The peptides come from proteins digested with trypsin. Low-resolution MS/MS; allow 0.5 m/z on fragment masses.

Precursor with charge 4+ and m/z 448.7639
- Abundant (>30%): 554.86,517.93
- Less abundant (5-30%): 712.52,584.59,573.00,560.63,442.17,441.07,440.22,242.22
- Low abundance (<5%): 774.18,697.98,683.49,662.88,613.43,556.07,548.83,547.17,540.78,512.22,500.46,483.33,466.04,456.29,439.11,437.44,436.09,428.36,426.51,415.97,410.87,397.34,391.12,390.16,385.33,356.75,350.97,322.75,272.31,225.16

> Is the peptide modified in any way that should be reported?
Nope.

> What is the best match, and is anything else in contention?
1) LQGVNISDKHIEVIVK (99%)

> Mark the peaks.
225.16: b(2)-NH3
242.22: b(2)
483.33: y(8)^2
517.93: y(14)^3
560.63: y(15)^3
584.59: y(10)^2
683.49: y(6)-NH3
697.98: y(12)^2
712.52: b(7)
774.18: b(14)^2